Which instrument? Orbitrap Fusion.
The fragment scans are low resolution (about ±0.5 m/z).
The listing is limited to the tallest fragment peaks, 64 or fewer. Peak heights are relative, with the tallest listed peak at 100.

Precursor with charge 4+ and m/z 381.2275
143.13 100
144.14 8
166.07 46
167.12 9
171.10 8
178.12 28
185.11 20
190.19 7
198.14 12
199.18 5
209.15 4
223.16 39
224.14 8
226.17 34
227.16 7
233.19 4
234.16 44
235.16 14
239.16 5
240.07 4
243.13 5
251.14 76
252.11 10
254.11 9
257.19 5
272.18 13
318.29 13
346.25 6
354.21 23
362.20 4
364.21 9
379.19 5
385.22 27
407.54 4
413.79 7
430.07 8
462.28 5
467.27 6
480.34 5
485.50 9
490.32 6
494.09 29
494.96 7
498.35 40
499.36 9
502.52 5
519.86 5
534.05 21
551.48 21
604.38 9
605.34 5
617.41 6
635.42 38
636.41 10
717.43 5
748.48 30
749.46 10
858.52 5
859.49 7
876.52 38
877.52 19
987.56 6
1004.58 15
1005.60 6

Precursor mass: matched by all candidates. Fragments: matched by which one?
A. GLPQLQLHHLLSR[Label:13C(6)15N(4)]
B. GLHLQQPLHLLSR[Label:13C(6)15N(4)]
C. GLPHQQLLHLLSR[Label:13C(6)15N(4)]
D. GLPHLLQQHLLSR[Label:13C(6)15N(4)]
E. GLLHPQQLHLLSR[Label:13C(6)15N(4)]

E = GLLHPQQLHLLSR[Label:13C(6)15N(4)]. Compare the matched b and y ions: 7 for A, 9 for B, 9 for C, 9 for D and 13 for E.

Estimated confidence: confident, 99%
Peak labels: y1+ 185.11; y2+ 272.18; y3+ 385.22; y4+ 498.35; y5+ 635.42; y5++ 318.29; y6+ 748.48; y7+ 876.52; y8+ 1004.58; y9++ 551.48; b2+ 171.10; y2-H2O+ 254.11; y4-H2O+ 480.34; y7-H2O+ 858.52; y8-NH3+ 987.56; a2+ 143.13; a5+ 490.32; y4+ isotope 499.36; y5+ isotope 636.41; y6+ isotope 749.46; y7+ isotope 877.52; y8+ isotope 1005.60